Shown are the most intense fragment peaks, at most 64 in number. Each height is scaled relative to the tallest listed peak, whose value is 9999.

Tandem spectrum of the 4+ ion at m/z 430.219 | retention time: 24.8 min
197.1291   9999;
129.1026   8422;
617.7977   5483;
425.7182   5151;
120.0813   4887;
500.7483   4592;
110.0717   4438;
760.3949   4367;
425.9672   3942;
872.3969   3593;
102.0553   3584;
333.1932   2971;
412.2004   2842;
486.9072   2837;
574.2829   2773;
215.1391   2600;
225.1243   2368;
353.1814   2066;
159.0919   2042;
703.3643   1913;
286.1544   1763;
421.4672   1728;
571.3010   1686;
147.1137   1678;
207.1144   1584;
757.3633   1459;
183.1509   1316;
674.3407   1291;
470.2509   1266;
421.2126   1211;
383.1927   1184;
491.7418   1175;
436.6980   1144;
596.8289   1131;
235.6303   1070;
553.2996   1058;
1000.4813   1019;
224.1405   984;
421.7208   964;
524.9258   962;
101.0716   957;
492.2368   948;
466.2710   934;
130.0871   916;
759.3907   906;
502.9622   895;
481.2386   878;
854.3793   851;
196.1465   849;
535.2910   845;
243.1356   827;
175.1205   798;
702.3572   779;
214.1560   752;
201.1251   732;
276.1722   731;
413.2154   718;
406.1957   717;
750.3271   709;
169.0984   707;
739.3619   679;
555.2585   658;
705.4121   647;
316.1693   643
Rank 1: QLELSFKDGETHWK (high, 99%)
Share of listed intensity explained: 70%; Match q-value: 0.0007; Protein: Dissimilatory sulfite reductase alpha subunit (SAMN02745219_00872, A0A1M6D9M2); Residues: 87-100; Precursor neutral mass: 1716.847 Da; Specificity: one end was not made by the enzyme
Annotation: y1-H2O = 129.1026 | y10++ = 617.7977 | parent-H2O++++ = 425.7182 | imm. F = 120.0813 | y8++ = 500.7483 | imm. H = 110.0717 | parent-NH3++++ = 425.9672 | y7 = 872.3969 | imm. E = 102.0553 | y2 = 333.1932 | y10+++ = 412.2004 | b10++ = 574.2829 | internal-LE-CO = 215.1391 | b2-NH3 = 225.1243 | b3-H2O = 353.1814 | imm. W = 159.0919 | y4++ = 286.1544 | b5 = 571.3010 | y1 = 147.1137 | y6 = 757.3633 | y11++ = 674.3407 | y3 = 470.2509 | y9+++ = 383.1927 | y8-H2O++ = 491.7418 | y7++ = 436.6980 | y3++ = 235.6303 | b5-H2O = 553.2996 | y8 = 1000.4813 | b2-H2O = 224.1405 | a1 = 101.0716 | y8-NH3++ = 492.2368 | b4-H2O = 466.2710 | y1-NH3 = 130.0871 | y7-H2O = 854.3793 | internal-LE = 243.1356 | a2 = 214.1560 | internal-LS = 201.1251 | internal-FK = 276.1722 | y6-H2O = 739.3619 | y2-NH3 = 316.1693

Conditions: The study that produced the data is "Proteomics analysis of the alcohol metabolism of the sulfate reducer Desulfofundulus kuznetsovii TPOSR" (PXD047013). Biological source: Desulfofundulus sp. TPOSR. Sample details: strain: TPOSR (DSM 110707); genome: GCF_011393055.1; material: cells; treatment: lactate (20 mM) as electron donor; time: mid-exponential phase. Digested with trypsin. Data were collected with HCD fragmentation on Orbitrap Exploris 480.